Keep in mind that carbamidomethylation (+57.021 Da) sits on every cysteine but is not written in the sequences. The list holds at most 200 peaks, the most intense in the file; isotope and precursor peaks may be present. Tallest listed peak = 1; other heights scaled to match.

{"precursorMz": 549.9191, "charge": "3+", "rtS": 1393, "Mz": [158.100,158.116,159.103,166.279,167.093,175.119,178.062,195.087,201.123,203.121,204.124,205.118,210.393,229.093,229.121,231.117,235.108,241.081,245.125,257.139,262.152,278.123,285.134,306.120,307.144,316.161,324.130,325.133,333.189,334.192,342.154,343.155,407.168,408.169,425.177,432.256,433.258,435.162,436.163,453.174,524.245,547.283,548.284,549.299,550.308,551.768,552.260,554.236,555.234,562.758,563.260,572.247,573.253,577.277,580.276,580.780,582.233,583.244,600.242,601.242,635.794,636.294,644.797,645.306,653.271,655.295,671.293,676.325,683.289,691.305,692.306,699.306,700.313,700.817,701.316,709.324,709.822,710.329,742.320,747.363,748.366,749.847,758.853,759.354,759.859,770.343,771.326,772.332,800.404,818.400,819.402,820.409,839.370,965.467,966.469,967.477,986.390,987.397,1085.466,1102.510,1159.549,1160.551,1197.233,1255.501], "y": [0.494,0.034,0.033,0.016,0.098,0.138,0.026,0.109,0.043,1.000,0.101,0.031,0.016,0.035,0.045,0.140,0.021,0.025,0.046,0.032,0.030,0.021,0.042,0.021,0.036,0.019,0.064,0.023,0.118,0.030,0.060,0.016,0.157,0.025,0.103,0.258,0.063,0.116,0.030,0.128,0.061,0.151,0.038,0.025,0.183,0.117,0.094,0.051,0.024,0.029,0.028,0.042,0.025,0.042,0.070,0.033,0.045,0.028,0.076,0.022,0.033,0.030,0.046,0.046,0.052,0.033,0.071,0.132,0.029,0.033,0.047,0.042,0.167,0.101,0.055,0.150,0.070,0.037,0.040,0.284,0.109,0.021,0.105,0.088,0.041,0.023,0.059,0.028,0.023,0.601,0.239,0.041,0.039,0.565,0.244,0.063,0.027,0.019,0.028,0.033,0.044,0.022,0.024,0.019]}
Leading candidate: MVEEGHFAAEDVASR
Confidence: 99%
Alternative assignments: none found
Modified residues: none; Elemental formula: C69H106N20O25S; Error: -0.2 ppm; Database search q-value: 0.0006; Order not shown by the fragments: none
Fragment assignments: 167.093 = GH-CO internal, 175.119 = y1, 195.087 = GH internal, 201.123 = VE-CO internal, 203.121 = a2, 204.124 = a2 13C, 229.121 = VE internal, 231.117 = b2, 245.125 = y2-NH3, 257.139 = HF-CO internal, 262.152 = y2, 285.134 = HF internal, 306.120 = EGH-H2O internal, 316.161 = y3-NH3, 324.130 = EGH internal, 325.133 = EGH internal 13C, 333.189 = y3, 334.192 = y3 13C, 342.154 = b3-H2O, 343.155 = b3-H2O 13C, 432.256 = y4, 433.258 = y4 13C, 453.174 = EEGH internal, 547.283 = y5, 548.284 = y5 13C, 551.768 = y10 2+, 580.276 = y11 2+, 580.780 = y11 2+ 13C, 635.794 = y12-H2O 2+, 636.294 = y12-H2O 2+ 13C, 644.797 = y12 2+, 676.325 = y6, 683.289 = b6, 700.313 = y13-H2O 2+, 700.817 = y13-H2O 2+ 13C, 701.316 = y13-H2O 2+ 13C2, 709.324 = y13 2+, 709.822 = y13 2+ 13C, 710.329 = y13 2+ 13C2, 747.363 = y7, 748.366 = y7 13C, 749.847 = y14-H2O 2+, 758.853 = y14 2+, 759.354 = y14 2+ 13C, 759.859 = y14 2+ 13C2, 818.400 = y8, 819.402 = y8 13C, 820.409 = y8 13C2, 965.467 = y9, 966.469 = y9 13C, 967.477 = y9 13C2, 1159.549 = y11, 1160.551 = y11 13C

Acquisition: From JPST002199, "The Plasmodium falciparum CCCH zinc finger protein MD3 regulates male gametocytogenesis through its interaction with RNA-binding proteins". The sample: organism: Plasmodium falciparum. The digest was prepared with trypsin. The technique used to fragment the peptides was HCD.